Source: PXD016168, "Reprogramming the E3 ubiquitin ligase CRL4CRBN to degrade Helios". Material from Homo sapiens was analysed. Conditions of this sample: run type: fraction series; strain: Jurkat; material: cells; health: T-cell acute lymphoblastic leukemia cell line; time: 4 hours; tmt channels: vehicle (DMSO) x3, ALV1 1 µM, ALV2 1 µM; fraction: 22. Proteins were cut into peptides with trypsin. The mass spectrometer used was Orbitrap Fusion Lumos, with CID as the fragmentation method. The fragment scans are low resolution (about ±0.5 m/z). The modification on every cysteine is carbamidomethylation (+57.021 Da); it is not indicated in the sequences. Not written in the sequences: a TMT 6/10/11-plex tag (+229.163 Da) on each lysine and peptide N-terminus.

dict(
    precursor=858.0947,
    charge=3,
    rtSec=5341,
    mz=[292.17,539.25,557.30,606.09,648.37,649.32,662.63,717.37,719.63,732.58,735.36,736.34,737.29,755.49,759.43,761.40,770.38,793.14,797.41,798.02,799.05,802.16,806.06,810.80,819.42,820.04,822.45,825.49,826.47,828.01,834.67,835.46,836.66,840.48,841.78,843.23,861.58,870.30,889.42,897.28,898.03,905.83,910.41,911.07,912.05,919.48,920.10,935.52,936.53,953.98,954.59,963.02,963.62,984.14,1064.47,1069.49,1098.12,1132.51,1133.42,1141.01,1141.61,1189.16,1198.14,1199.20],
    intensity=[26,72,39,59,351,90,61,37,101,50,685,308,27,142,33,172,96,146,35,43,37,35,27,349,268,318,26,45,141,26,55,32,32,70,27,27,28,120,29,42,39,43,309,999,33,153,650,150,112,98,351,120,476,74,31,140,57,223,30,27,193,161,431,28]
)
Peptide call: TNHIGHTGYLNTVTVSPDGSLC (0.99)
Molecular formula: C107[13C]4H175N30[15N]O37S | Monoisotopic mass: 2571.2590 Da | Error: +1.3 ppm | Bond coverage: 12 of 21 | Protein match: Small ribosomal subunit protein RACK1 (RACK1, P63244) | Location: 186-207 | Protein's organism: Homo sapiens | Observed mass: 2571.262 Da | Cleavage: one end was not made by the enzyme | Order not fixed by the main ion series: T1-G5, T7-Y9, P17-D18, G19-S20, L21-C22
Fragment matches: y(2) 292.17 | b(9)++ 606.09 | y(6) 648.37 | y(6) 13C 649.32 | b(10)++ 662.63 | y(7)-H2O 717.37 | b(11)++ 719.63 | y(7) 735.36 | y(7) 13C 736.34 | b(12)++ 770.38 | b(13)-H2O++ 810.80 | b(13)++ 819.42 | b(14)++ 870.30 | b(6) 889.42 | y(17)++ 911.07 | b(15)++ 919.48 | y(9) 935.52 | y(9) 13C 936.53 | b(16)++ 963.02 | b(18)++ 1069.49 | b(20)-H2O++ or b(20)-NH3++ 1132.51